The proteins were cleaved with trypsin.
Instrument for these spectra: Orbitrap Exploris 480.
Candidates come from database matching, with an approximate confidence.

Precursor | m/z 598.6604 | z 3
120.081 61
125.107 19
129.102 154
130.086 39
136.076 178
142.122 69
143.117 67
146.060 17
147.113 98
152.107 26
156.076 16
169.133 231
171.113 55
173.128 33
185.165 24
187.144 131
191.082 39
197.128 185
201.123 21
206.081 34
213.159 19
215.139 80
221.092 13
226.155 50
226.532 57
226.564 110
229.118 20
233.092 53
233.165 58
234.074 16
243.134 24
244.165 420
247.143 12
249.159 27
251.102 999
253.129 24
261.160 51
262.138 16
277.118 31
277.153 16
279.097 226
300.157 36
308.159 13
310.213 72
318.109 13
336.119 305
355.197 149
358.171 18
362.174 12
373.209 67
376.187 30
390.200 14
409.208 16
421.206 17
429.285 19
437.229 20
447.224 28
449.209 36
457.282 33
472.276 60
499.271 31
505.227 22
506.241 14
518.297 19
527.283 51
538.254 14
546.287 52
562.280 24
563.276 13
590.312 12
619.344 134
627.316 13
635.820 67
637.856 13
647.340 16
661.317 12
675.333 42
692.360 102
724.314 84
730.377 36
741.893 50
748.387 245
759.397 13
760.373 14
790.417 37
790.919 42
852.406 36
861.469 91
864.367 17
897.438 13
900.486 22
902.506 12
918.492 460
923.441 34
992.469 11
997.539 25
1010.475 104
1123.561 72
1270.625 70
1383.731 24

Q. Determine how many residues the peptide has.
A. Peptide length = 16 residues.

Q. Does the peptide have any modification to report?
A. No, none to report.

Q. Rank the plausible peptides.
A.
  LTPVIFLSAKGEEFDK (prob. 0.99)

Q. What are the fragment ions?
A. 197.128 = b2-H2O; 129.102 = y1-H2O; 187.144 = a2; 1010.475 = y9; 692.360 = y12²⁺; 147.113 = y1; 724.314 = y6; 215.139 = b2; 1123.561 = y10; 1270.625 = y11; 635.820 = y11²⁺; 120.081 = Imm-F; 527.283 = y14³⁺; 741.893 = y13²⁺; 790.919 = y14²⁺ M+1; 130.086 = y1-NH3; 790.417 = y14²⁺; 852.406 = y7; 923.441 = y8; 562.280 = y10²⁺; 262.138 = y2; 409.208 = y3; 538.254 = y4; 992.469 = y9-H2O
Another precursor seems to contribute: DYGLEFVEPK [z=2] - 244.165 = y2; 279.097 = b2; 336.119 = b3; 373.209 = y3; 472.276 = y4; 619.344 = y5; 748.387 = y6; 861.469 = y7; 918.492 = y8